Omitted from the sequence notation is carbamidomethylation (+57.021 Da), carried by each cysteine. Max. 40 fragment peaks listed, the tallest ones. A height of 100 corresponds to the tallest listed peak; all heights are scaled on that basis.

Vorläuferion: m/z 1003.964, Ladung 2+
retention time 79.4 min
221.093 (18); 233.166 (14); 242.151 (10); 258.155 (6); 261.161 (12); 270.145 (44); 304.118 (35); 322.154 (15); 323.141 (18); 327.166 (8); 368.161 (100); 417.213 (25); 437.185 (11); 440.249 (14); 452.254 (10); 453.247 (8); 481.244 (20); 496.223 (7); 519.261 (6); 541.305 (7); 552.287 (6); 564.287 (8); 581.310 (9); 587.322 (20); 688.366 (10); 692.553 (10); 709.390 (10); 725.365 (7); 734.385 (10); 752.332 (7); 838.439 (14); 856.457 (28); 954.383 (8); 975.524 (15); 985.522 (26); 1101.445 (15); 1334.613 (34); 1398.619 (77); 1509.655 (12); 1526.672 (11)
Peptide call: GYFIQPTVFSDVTDDM[+15.9949]R
Confidence: 99%
Formula: C89H131N21O30S
Theoretical neutral mass: 2005.9091 Da
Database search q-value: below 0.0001
Organism: Bos taurus
What each peak is: b2 at 221.093, internal FI-CO at 233.166, internal IQ at 242.151, y2-CH4SO at 258.155, internal FI at 261.161, y2 at 322.154, internal QPT at 327.166, b3 at 368.161, y3 at 437.185, internal IQPT at 440.249, a4 at 453.247, b4 at 481.244, y6 at 752.332, y8 at 954.383, y9 at 1101.445, y12-CH4SO at 1334.613, y12 at 1398.619, y13-NH3 at 1509.655, y13 at 1526.672

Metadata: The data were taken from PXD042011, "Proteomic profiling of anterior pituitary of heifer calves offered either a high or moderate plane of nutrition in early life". Organism: Bos taurus. Recorded for this sample: material: anterior pituitary; time: 21 weeks of age. Protease used: trypsin. For these measurements the instrument was Q Exactive HF and fragmentation was done by HCD.